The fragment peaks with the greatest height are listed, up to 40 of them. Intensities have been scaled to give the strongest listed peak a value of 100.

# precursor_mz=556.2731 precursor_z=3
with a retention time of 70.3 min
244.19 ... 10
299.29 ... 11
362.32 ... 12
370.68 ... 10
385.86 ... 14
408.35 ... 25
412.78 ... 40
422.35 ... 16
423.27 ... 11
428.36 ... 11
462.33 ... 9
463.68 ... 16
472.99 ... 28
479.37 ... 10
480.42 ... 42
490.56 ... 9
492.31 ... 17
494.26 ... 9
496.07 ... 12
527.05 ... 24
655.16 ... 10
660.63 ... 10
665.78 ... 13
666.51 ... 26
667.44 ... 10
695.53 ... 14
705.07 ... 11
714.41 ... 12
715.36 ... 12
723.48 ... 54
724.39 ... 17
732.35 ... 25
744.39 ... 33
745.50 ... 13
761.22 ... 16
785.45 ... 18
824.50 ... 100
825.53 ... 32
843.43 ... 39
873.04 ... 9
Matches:
1. APQTC(cam)WVTGWGYLK | highly likely
Modified residues: carbamidomethylation on C5
Elemental formula: C78H111N19O20S
Error: +0.1 ppm
Explained intensity: 64%
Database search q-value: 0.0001
Residues whose order the peaks leave open: A1-W6, G11-L13
Matched peaks: 362.32 is y(6)²⁺; 412.78 is y(7)²⁺; 422.35 is b(7)²⁺; 462.33 is y(8)²⁺ or y(4)-H2O; 472.99 is b(8)²⁺; 480.42 is y(4); 492.31 is b(9)-H2O²⁺; 666.51 is y(5); 667.44 is y(5) M+1; 695.53 is b(12)-H2O²⁺; 723.48 is y(6); 724.39 is y(6) M+1; 744.39 is b(6); 745.50 is b(6) M+1; 761.22 is b(13)²⁺; 824.50 is y(7); 825.53 is y(7) M+1; 843.43 is b(7)

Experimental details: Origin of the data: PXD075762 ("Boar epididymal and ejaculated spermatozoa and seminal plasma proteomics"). Sample organism: Sus scrofa domesticus. The study characterises the proteomes of boar epididymal spermatozoa, ejaculated spermatozoa and seminal plasma to identify seminal plasma proteins bound to ejaculated sperm. Pooled samples from several boars were separated by SDS-PAGE into 20 gel bands each, and each band was analysed by nanoLC-MS/MS, in technical triplicate for the sperm samples. Digestion enzyme: trypsin. MS/MS on LTQ Orbitrap Velos, fragmentation by CID. Low-resolution MS/MS; allow 0.5 m/z on fragment masses.